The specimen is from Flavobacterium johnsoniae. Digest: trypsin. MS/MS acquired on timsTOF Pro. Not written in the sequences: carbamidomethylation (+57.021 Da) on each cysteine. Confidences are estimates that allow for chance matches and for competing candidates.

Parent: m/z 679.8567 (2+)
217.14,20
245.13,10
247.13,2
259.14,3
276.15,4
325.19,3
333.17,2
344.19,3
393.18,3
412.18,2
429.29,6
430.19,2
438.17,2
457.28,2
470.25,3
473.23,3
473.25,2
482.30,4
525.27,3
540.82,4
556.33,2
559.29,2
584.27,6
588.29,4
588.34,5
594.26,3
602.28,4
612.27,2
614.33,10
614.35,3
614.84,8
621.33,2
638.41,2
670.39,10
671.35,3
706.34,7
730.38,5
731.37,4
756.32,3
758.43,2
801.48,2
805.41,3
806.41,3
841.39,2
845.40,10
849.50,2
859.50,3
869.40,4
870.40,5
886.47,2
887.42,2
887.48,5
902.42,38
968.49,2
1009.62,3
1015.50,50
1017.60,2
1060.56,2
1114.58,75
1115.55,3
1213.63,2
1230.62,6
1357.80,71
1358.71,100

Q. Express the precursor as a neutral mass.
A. 1357.699 Da, i.e. (m/z − 1.00728) × 2.

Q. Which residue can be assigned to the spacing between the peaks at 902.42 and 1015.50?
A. That is a gap of 113.08, so it matches leucine or isoleucine (L/I) (residue mass 113.08).

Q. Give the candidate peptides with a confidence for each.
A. MIVLGDKEYYK
Probability correct: 0.99
Also possible: none found

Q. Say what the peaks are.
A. y(3)+ 473.23, y(4)+ 602.28, y(5)+ 730.38, y(6)+ 845.40, y(7)+ 902.42, y(8)+ 1015.50, y(9)+ 1114.58, y(10)++ 614.33, b(2)+ 245.13, b(3)+ 344.19, b(4)+ 457.28, b(8)+ 886.47, b(9)++ 525.27, y(4)-H2O+ 584.27, a(2)+ 217.14, precursor-NH3++ 671.35, precursor+ 1358.71

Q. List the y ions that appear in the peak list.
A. y3, y4, y5, y6, y7, y8, y9 and y10.

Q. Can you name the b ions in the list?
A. b2, b3, b4, b8 and b9.